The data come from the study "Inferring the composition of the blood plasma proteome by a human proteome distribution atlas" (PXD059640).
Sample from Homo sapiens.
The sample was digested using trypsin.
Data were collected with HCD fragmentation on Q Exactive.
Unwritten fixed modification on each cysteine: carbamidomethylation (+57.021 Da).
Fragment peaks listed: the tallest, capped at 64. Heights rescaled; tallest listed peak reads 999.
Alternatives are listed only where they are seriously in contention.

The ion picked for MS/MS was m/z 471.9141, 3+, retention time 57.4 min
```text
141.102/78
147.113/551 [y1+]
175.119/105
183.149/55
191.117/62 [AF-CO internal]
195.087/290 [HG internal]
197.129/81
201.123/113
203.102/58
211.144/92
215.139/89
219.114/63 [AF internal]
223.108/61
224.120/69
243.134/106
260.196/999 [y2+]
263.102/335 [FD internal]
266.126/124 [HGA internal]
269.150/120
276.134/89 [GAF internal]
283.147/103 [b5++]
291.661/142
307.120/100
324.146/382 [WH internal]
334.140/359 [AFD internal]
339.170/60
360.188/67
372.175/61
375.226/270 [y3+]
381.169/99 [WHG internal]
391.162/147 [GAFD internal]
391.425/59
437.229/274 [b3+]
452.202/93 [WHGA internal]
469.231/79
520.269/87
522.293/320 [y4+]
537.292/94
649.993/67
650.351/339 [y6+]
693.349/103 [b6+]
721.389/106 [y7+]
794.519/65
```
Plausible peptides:
1) LWHGAQAGAFDLK [0.99]
Theoretical neutral mass: 1412.7201 Da
Error: +0.3 ppm
Protein match: Delta-aminolevulinic acid dehydratase (ALAD, P13716)
Specificity: one end was not made by the enzyme
Residues the ladder does not order: L1-H3, G4-A5, G8-A9